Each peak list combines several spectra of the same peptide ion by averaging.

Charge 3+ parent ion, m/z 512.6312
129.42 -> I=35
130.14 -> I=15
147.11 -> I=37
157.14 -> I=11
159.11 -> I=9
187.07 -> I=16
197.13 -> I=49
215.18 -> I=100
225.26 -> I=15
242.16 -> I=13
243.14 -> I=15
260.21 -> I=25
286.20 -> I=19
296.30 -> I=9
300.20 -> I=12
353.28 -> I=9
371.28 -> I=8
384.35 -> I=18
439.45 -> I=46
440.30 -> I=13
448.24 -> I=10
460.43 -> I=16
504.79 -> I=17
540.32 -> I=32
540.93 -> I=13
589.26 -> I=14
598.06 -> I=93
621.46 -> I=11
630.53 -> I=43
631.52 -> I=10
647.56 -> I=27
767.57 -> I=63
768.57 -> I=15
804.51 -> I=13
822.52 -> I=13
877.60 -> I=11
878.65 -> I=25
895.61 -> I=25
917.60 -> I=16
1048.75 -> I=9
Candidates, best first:
* ELVDAIQHGLSILK - 99%
Mods: none
Bonds covered: 10 of 13
Order not fixed by the main ion series: E1-L2, G9-L10, S11-I12
Peak identities: 130.14 y1-NH3, 147.11 y1, 215.18 a2, 225.26 b2-H2O, 242.16 y2-H2O, 243.14 b2, 260.21 y2, 384.35 y7 2+, 439.45 y8-H2O 2+, 448.24 y8 2+, 460.43 y4, 504.79 y9 2+, 540.32 y10 2+, 598.06 y11 2+, 630.53 y6, 631.52 y6 isotope, 647.56 y12 2+, 767.57 y7, 768.57 y7 isotope, 877.60 y8-H2O, 895.61 y8

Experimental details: Sample organism: Zea mays. Precursor fragmentation: HCD. Fragments were measured at unit resolution, so match them within 0.5 m/z.